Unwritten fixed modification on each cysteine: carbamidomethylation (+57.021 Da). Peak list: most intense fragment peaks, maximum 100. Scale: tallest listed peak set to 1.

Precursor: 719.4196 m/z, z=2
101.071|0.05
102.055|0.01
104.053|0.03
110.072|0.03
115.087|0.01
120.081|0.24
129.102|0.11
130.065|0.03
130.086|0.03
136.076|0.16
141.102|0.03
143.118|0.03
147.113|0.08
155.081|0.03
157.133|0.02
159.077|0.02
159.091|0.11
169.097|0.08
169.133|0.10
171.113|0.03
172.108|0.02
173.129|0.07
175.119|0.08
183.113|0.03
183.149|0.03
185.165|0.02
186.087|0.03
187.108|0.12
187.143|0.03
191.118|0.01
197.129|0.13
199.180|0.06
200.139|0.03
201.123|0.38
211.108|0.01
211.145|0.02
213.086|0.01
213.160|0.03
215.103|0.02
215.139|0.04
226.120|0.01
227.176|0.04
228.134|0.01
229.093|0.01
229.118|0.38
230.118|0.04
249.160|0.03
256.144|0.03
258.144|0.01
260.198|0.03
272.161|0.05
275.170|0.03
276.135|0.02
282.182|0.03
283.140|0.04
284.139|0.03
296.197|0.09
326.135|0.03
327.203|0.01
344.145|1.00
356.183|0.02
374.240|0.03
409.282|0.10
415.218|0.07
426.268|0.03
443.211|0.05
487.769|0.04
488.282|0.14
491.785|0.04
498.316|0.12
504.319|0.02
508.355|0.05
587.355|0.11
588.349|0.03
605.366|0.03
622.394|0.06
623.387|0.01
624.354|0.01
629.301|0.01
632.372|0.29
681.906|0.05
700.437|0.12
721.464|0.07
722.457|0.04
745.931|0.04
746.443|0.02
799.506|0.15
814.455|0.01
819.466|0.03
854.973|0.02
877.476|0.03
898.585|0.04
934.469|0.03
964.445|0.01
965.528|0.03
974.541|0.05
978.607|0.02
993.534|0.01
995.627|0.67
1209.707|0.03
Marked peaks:
344.145	b3
995.627	y9
229.118	b2
201.123	a2
799.506	y7
488.282	y4
197.129	int. VP
498.316	y9(2+)
700.437	y6
187.108	int. DV-28
129.102	y1-18
587.355	y5
169.133	int. VP-28
409.282	int. PVVL
296.197	int. VPV
147.113	y1
415.218	a4
622.394	int. PVVLVN
101.071	imm. Q
443.211	b4
898.585	y8
326.135	b3-18
130.086	y1-17
275.170	y2
605.366	y11(2+)
426.268	int. VLVN
200.139	int. VQ-28
1209.707	y11
213.160	int. VL
374.240	y3
215.103	int. DV
978.607	y9-17
185.165	int. VL-28
228.134	int. VQ
327.203	int. LVN
258.144	y2-17
211.108	b2-18
Peptide: DLDVPVVLVNVQK, very high
Molecular formula: C65H112N16O20
Calculated mass: 1436.8239 Da
Share of listed intensity explained: 63%
Backbone bonds with an ion: 11 of 12
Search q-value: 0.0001
Precursor neutral mass: 1436.825 Da
Residues whose order the peaks leave open: D1-L2

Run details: Proteins were proteolysed with trypsin.